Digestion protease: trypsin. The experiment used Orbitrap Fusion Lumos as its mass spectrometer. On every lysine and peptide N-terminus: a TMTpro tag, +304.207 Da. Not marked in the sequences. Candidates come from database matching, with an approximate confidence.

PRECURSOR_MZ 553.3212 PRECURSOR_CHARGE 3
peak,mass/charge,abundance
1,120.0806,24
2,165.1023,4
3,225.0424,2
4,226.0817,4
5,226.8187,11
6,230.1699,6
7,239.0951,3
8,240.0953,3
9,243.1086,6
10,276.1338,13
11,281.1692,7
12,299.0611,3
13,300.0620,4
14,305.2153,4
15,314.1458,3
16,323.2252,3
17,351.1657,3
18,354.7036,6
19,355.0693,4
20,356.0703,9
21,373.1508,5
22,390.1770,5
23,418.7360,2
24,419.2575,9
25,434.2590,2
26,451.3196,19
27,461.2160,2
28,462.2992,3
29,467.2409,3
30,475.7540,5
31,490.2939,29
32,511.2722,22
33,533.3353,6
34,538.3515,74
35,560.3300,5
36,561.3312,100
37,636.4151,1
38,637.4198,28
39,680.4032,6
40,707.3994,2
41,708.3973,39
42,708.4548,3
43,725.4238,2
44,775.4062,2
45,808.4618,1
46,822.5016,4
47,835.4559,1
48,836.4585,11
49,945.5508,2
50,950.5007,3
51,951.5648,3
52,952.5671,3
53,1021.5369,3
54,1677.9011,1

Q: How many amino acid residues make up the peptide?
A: 10 residues.

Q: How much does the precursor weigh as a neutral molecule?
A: 1656.942 Da. Working: subtract the proton mass 1.00728 from the m/z, then multiply by 3.

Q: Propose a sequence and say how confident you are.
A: NAAFQNAVSK - 0.99

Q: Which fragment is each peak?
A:
- 120.0806: F immonium
- 243.1086: int QN
- 276.1338: int FQ
- 305.2153: intact tag
- 314.1458: int QNA
- 390.1770: int FQN
- 419.2575: b1
- 451.3196: y1
- 461.2160: int AFQN
- 462.2992: a2
- 490.2939: b2
- 533.3353: a3
- 538.3515: y2
- 561.3312: b3
- 637.4198: y3
- 680.4032: a4
- 708.3973: b4
- 708.4548: y4
- 808.4618: a5
- 822.5016: y5
- 836.4585: b5
- 950.5007: b6
- 1021.5369: b7

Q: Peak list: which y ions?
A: y1, y2, y3, y4 and y5.